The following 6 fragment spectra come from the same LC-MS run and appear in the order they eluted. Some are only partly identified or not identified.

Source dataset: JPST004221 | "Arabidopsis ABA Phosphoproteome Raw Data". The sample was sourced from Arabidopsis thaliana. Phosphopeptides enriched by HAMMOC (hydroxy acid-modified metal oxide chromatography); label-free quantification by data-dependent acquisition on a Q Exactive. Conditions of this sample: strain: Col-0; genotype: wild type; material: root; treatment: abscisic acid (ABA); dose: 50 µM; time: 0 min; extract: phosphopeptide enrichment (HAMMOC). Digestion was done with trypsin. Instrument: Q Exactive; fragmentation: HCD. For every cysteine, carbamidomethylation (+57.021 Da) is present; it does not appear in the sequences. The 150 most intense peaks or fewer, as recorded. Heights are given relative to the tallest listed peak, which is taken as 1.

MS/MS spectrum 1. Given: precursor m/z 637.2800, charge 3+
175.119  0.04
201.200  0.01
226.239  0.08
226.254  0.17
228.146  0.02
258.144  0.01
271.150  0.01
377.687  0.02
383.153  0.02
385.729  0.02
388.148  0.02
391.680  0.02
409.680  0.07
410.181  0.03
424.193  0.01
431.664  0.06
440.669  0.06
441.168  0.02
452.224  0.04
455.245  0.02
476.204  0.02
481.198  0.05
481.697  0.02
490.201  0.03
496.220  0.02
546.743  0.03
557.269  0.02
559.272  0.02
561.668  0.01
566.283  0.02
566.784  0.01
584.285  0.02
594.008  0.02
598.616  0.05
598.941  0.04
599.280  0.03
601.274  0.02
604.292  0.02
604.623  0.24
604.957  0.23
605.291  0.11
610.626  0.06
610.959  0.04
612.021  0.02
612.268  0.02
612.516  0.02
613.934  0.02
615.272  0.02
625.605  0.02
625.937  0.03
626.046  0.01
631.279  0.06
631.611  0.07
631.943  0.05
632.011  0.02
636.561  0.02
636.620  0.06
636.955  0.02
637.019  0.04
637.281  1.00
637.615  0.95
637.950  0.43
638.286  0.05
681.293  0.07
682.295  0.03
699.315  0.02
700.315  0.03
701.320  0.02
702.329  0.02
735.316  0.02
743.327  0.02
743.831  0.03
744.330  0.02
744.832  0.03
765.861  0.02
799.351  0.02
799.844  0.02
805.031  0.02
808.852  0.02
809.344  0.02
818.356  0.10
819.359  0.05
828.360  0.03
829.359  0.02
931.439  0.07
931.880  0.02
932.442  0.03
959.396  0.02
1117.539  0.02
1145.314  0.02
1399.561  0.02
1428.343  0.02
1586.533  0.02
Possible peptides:
1. GRSSTS[+79.9663]HSVIHNDNYR	30%
2. GRS[+79.9663]STSHSVIHNDNYR	20%
3. GRSS[+79.9663]TSHSVIHNDNYR	20%
4. GRSST[+79.9663]SHSVIHNDNYR	15%
Marked peaks for the first candidate:
y1+ 175.119
b7-H2O++ 388.148
b8-H3PO4++ 391.680
y6++ 409.680
y6++ 13C 410.181
b8-H2O++ 431.664
b8++ 440.669
b8++ 13C 441.168
y3+ 452.224
b9-H2O++ 481.198
b9-H2O++ 13C 481.697
b9++ 490.201
b10++ 546.743
y9++ 559.272
b11-H3PO4++ 566.283
b11-H3PO4++ 13C 566.784
prec-H3PO4+++ 604.623
prec-H3PO4+++ 13C 604.957
prec-H3PO4+++ 13C2 605.291
b11++ 615.272
prec-H2O+++ 631.279
prec-H2O+++ 13C 631.611
prec-H2O+++ 13C2 631.943
prec+++ 637.281
prec+++ 13C 637.615
prec+++ 13C2 637.950
prec+++ 13C3 638.286
y5+ 681.293
y5+ 13C 682.295
y6+ 818.356
y6+ 13C 819.359
y7+ 931.439
y7+ 13C 932.442
y9+ 1117.539

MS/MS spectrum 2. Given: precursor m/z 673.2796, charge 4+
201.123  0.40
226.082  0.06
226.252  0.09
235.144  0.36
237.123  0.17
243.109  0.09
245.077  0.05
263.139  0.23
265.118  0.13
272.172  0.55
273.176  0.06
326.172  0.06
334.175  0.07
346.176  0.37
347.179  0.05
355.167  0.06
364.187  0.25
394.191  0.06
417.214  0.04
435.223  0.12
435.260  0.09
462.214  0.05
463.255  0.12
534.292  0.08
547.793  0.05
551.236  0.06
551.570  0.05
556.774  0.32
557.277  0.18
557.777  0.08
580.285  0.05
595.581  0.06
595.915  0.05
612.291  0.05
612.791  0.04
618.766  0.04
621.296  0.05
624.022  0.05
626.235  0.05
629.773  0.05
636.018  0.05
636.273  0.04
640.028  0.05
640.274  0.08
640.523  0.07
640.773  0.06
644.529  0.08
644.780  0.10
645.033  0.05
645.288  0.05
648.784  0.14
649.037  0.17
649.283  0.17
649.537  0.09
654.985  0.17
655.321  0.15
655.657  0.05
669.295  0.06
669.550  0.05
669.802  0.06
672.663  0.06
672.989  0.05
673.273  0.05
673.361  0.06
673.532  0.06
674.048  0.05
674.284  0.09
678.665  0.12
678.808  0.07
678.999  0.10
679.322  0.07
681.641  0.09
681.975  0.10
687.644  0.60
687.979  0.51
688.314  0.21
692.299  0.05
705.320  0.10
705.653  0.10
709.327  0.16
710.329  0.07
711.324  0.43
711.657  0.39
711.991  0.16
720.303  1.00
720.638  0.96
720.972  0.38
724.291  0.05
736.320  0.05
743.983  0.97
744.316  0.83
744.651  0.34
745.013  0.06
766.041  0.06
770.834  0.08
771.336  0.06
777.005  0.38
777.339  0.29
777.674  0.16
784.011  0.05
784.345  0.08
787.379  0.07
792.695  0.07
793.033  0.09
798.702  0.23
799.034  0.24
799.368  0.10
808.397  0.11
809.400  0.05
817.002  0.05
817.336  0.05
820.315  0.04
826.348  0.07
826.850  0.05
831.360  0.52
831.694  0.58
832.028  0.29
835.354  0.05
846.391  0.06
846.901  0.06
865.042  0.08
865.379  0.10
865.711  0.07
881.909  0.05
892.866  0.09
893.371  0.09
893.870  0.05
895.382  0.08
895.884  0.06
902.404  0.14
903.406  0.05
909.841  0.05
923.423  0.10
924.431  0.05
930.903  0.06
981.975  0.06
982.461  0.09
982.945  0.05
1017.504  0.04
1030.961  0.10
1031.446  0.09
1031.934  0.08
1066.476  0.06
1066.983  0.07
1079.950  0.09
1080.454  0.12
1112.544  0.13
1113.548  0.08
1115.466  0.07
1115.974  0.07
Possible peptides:
1. NQSHLEVDES[+79.9663]DDEPLDLM[+15.9949]DQHK	99%
Molecular formula: C106H165N30O48PS
Monoisotopic mass: 2689.0851 Da
Matched intensity: 16%
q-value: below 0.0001
Residues whose order the peaks leave open: N1-Q2, S3-L5, E9-S10, P14-L15, L17-K22
Marked peaks:
b2-NH3+ 226.082
b2+ 243.109
b6++ 355.167
y6++ 394.191
b8++ 462.214
y9++ 556.774
y9++ 13C 557.277
y9++ 13C2 557.777
b5+ 580.285
y10-H2O++ 612.291
y10-H2O++ 13C 612.791
b11-H3PO4++ 618.766
y10++ 621.296
prec-H3PO4++++ 648.784
prec-H3PO4++++ 13C 649.037
prec-H3PO4++++ 13C2 649.283
prec-H3PO4++++ 13C3 649.537
y11++ 678.808
b6-NH3+ 692.299
b6+ 709.327
b6+ 13C 710.329
y12++ 736.320
y13-H3PO4++ 770.834
y13-H3PO4++ 13C 771.336
y6+ 787.379
b7+ 808.397
b7+ 13C 809.400
y14-H3PO4++ 835.354
y15-H3PO4++ 892.866
y15-H3PO4++ 13C 893.371
y15-H3PO4++ 13C2 893.870
y7+ 902.404
y7+ 13C 903.406
b8+ 923.423
b8+ 13C 924.431
y9+ 1112.544
y9+ 13C 1113.548

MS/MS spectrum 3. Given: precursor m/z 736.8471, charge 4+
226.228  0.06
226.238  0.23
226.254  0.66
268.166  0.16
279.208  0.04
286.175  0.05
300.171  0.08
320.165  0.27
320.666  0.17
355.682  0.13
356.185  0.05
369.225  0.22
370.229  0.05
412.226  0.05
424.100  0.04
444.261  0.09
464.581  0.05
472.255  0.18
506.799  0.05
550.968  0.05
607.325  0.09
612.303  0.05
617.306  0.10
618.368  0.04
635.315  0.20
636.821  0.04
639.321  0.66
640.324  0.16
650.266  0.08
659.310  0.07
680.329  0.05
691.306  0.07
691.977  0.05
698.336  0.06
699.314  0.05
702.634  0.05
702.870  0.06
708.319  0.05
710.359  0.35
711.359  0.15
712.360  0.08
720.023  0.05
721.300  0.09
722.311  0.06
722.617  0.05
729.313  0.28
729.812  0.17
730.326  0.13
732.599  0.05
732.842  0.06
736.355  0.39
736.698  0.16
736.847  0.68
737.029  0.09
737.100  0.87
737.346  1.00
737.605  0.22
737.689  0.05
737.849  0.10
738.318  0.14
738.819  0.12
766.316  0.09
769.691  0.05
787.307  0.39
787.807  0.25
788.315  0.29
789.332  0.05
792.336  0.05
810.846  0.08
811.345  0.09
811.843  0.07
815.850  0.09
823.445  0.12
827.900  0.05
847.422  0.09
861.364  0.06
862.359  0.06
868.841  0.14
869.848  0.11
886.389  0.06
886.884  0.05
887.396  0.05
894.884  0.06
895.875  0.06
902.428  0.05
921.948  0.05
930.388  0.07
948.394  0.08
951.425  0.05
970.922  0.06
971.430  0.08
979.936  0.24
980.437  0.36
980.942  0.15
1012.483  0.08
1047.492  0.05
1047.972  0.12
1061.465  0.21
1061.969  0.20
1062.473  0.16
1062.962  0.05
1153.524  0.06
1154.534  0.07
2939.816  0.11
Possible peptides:
1. LYDHGS[+79.9663]DPQTTHVVGTLGYLAPEHTR	45%
2. LY[+79.9663]DHGSDPQTTHVVGTLGYLAPEHTR	35%
3. LYDHGSDPQT[+79.9663]THVVGTLGYLAPEHTR	5%
4. LYDHGSDPQTT[+79.9663]HVVGTLGYLAPEHTR	5%
Marked peaks for the first candidate:
y5++ 320.165
y5++ 13C 320.666
y6++ 355.682
y6++ 13C 356.185
y7++ 412.226
y5+ 639.321
y5+ 13C 640.324
y6+ 710.359
y6+ 13C 711.359
y6+ 13C2 712.360
prec++++ 736.847
prec++++ 13C 737.100
prec++++ 13C2 737.346
b13++ 766.316
b14++ 815.850
y7+ 823.445
b16++ 894.884
b17++ 951.425
b18-H2O++ 970.922
b18-NH3++ 971.430
b18++ 979.936
b18++ 13C 980.437
b18++ 13C2 980.942
b19-H3PO4++ 1012.483
b19++ 1061.465
b19++ 13C 1061.969
b19++ 13C2 1062.473
b21++ 1153.524

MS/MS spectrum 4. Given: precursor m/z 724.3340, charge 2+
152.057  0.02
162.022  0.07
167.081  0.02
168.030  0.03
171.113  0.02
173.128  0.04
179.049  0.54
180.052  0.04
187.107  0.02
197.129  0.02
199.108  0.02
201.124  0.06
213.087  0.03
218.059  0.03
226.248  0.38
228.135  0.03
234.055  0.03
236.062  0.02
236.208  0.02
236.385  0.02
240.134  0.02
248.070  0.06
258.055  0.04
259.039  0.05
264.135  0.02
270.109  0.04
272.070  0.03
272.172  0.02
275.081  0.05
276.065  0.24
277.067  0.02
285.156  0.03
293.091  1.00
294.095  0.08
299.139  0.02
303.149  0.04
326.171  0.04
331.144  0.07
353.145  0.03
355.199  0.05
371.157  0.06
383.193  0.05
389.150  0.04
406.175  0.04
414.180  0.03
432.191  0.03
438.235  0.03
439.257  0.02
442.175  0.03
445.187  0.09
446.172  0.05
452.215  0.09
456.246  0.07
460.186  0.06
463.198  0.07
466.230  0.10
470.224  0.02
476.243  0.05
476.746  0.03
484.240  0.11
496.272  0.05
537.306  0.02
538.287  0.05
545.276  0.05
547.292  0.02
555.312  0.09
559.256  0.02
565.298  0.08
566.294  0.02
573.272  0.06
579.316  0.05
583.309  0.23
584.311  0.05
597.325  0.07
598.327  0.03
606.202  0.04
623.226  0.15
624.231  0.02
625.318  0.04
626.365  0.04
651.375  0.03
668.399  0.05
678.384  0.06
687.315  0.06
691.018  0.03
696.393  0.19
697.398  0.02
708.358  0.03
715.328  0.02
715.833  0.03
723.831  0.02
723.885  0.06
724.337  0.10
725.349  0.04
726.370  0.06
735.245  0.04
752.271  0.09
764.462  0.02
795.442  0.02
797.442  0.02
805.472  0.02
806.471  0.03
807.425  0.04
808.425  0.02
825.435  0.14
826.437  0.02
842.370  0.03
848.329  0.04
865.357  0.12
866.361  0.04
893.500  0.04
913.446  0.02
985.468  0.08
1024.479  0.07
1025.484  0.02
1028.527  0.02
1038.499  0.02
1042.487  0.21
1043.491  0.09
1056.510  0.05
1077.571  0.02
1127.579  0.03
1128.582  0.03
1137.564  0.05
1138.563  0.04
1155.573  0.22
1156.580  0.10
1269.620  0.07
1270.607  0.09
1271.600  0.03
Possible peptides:
1. VTGPDILECGINC	99%
Molecular formula: C59H98N16O22S2
Monoisotopic mass: 1446.6483 Da
Matched intensity: 66%
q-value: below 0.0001
Residues whose order the peaks leave open: V1-T2, G3-P4
Marked peaks:
internal GI 171.113
a2+ 173.128
y1+ 179.049
y1+ 13C 180.052
b2+ 201.124
internal PD 213.087
internal CG 218.059
internal IN 228.135
b3-H2O+ 240.134
internal GPD 270.109
y2-H2O+ 275.081
y2-NH3+ 276.065
y2-NH3+ 13C 277.067
internal GIN 285.156
y2+ 293.091
y2+ 13C 294.095
internal PDI 326.171
internal CGI 331.144
b4+ 355.199
internal TGPD 371.157
internal GPDI 383.193
y3-NH3+ 389.150
y3+ 406.175
internal PDIL 439.257
y4-H2O+ 445.187
y4-NH3+ 446.172
b5-H2O+ 452.215
internal LECG 460.186
y4+ 463.198
b5+ 470.224
a6+ 555.312
b6-H2O+ 565.298
b6+ 583.309
b6+ 13C 584.311
y5-NH3+ 606.202
y5+ 623.226
y5+ 13C 624.231
a7+ 668.399
b7-H2O+ 678.384
b7+ 696.393
b7+ 13C 697.398
prec-H2O++ 715.328
prec-H2O++ 13C 715.833
y6-NH3+ 735.245
y6+ 752.271
a8+ 797.442
b8-H2O+ 807.425
b8-H2O+ 13C 808.425
b8+ 825.435
b8+ 13C 826.437
y7-NH3+ 848.329
y7+ 865.357
y7+ 13C 866.361
b9+ 985.468
b10-H2O+ 1024.479
b10-H2O+ 13C 1025.484
b10+ 1042.487
b10+ 13C 1043.491
a11+ 1127.579
a11+ 13C 1128.582
b11-H2O+ 1137.564
b11-H2O+ 13C 1138.563
b11+ 1155.573
b11+ 13C 1156.580
b12+ 1269.620

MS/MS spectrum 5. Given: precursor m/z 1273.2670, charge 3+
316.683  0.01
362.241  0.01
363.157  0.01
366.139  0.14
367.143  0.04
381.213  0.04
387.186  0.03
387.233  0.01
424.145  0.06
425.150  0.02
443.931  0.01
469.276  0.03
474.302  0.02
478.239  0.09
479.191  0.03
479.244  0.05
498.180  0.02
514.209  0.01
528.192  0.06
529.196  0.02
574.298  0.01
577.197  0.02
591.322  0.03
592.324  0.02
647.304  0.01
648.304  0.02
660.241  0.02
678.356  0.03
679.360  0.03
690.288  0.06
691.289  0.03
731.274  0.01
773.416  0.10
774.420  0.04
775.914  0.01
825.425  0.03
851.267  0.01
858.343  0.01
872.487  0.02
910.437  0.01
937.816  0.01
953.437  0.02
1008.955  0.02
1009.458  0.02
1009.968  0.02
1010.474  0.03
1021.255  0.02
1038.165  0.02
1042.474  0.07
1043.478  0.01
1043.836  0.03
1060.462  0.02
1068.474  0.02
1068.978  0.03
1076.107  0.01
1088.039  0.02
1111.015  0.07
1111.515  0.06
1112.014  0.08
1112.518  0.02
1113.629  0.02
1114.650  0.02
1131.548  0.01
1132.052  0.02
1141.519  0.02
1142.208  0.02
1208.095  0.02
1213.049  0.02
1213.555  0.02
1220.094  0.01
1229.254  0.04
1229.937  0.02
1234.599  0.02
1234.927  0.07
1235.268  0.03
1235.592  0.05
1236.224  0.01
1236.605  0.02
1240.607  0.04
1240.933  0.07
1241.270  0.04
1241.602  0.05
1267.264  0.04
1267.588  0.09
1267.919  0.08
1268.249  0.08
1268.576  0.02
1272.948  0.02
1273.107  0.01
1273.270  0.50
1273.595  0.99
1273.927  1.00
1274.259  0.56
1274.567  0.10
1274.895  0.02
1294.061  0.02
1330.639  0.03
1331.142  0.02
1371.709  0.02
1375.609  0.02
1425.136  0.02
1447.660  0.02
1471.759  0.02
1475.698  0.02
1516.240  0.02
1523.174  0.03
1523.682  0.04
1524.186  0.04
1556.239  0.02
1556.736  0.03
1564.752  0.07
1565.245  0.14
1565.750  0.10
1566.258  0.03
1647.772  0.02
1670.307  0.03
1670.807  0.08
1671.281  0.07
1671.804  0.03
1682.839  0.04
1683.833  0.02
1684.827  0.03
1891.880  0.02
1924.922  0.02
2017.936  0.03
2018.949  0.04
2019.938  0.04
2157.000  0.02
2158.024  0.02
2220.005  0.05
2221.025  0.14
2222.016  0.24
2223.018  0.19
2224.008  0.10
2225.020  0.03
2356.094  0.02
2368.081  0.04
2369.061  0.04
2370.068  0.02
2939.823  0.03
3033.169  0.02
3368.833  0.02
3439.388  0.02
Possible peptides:
1. LPS[+79.9663]TPNPPSSTPANDSHLNQPDQNDLQVPSDLVSR	50%
2. LPST[+79.9663]PNPPSSTPANDSHLNQPDQNDLQVPSDLVSR	40%
Marked peaks for the first candidate:
b4-H3PO4+ 381.213
y4+ 474.302
b4+ 479.191
b6+ 690.288
b6+ 13C 691.289
y7+ 773.416
y7+ 13C 774.420
y8+ 872.487
b20++ 1068.474
b20++ 13C 1068.978
y19++ 1088.039
y10+ 1113.629
y20++ 1131.548
y20++ 13C 1132.052
prec-H3PO4+++ 1240.607
prec-H3PO4+++ 13C 1240.933
prec-H3PO4+++ 13C2 1241.270
prec-H3PO4+++ 13C3 1241.602
prec-H2O+++ 1267.264
prec-H2O+++ 13C 1267.588
prec-H2O+++ 13C2 1267.919
prec-H2O+++ 13C3 1268.249
prec+++ 1273.270
prec+++ 13C 1273.595
prec+++ 13C2 1273.927
prec+++ 13C3 1274.259
y28++ 1516.240
b28++ 1523.174
b28++ 13C 1523.682
b28++ 13C2 1524.186
y29-NH3++ 1556.239
y29-NH3++ 13C 1556.736
y29++ 1564.752
y29++ 13C 1565.245
y29++ 13C2 1565.750
y29++ 13C3 1566.258
y31++ 1670.307
y31++ 13C 1670.807
y15+ 1682.839
y15+ 13C 1683.833
y15+ 13C2 1684.827
y17+ 1924.922

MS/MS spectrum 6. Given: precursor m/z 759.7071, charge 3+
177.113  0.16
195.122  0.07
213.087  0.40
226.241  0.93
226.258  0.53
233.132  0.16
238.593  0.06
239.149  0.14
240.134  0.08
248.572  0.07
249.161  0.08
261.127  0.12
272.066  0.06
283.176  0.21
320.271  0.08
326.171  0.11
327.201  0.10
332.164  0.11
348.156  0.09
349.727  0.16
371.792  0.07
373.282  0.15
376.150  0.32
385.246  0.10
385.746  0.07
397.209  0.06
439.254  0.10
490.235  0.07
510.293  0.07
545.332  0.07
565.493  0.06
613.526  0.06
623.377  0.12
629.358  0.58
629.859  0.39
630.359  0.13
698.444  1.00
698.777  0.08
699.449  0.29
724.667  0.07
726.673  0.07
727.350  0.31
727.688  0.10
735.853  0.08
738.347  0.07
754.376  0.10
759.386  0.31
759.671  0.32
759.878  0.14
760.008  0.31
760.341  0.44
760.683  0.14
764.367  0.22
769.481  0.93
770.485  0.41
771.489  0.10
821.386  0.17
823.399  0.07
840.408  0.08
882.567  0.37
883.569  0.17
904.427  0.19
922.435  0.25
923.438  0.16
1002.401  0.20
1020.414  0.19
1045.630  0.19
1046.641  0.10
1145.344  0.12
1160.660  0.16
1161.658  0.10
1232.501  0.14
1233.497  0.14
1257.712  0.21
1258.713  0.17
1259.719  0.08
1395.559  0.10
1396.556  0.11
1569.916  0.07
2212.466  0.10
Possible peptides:
1. M[+15.9949]LAYS[+79.9663]TVGTPDYIAPEVLLK	70%
2. M[+15.9949]LAYST[+79.9663]VGTPDYIAPEVLLK	30%
Marked peaks for the first candidate:
internal PD 213.087
a2+ 233.132
b2+ 261.127
internal PEV 326.171
b3+ 332.164
y6++ 349.727
y3+ 373.282
internal PDY 376.150
y7++ 385.246
y7++ 13C 385.746
internal APEV 397.209
internal PEVL 439.254
y11++ 629.358
y11++ 13C 629.859
y11++ 13C2 630.359
y6+ 698.444
y6+ 13C 699.449
b7-H3PO4+ 764.367
y7+ 769.481
y7+ 13C 770.485
y7+ 13C2 771.489
b8-H3PO4+ 821.386
y8+ 882.567
y8+ 13C 883.569
b9-H3PO4+ 922.435
b9-H3PO4+ 13C 923.438
b9-H2O+ 1002.401
b9+ 1020.414
y9+ 1045.630
y9+ 13C 1046.641
y10+ 1160.660
y10+ 13C 1161.658
b11+ 1232.501
b11+ 13C 1233.497
y11+ 1257.712
y11+ 13C 1258.713
y11+ 13C2 1259.719
b12+ 1395.559
b12+ 13C 1396.556